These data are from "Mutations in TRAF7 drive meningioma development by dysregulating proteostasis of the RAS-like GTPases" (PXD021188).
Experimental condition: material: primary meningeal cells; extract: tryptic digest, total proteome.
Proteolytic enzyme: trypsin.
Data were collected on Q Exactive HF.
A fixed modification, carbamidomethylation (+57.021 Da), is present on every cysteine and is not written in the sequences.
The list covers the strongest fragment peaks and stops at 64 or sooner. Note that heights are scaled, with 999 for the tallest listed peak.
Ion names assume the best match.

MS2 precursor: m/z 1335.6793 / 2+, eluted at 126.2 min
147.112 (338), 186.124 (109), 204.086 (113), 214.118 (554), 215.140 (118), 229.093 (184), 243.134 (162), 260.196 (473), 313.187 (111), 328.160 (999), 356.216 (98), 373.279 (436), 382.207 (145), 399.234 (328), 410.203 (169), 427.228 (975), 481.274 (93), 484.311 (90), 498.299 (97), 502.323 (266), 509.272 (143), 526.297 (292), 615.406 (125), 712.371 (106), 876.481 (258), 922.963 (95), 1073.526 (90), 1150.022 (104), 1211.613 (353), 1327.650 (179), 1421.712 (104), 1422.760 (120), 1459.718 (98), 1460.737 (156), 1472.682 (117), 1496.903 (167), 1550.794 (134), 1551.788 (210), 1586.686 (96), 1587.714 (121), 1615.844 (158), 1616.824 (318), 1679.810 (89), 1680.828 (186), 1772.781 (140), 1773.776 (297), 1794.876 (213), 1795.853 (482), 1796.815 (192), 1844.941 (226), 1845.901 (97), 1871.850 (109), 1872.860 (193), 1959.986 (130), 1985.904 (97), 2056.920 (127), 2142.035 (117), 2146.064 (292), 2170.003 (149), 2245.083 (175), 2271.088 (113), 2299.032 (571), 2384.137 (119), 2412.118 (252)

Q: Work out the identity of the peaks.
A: 147.112 [y1 +K] | 260.196 [y2 +L] | 373.279 [y3 +L] | 502.323 [y4 +E] | 615.406 [y5 +L] | 876.481 [y7 +CT] | 1459.718 [y12] | 1615.844 [y13 +R] | 214.118 [b2 +VN] | 328.160 [b3 +N] | 427.228 [b4 +V] | 526.297 [b5 +V] | 712.371 [b6 +W] | 1211.613 [b10] | 1550.794 [b13 +PLE] | 484.311 [y4-H2O] | 410.203 [b4-NH3] | 509.272 [b5-NH3] | 186.124 [a2] | 399.234 [a4] | 498.299 [a5] | 215.140 [internal TL] | 229.093 [internal NN] | 243.134 [internal LE] | 313.187 [internal NVV] | 356.216 [internal LEL] | 1551.788 [b13 M+1]

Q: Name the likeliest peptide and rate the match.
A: VNNVVWDLDRPLEEDCTLELLK
Conf.: firm

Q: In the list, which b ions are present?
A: b2, b3, b4, b5, b6, b10 and b13.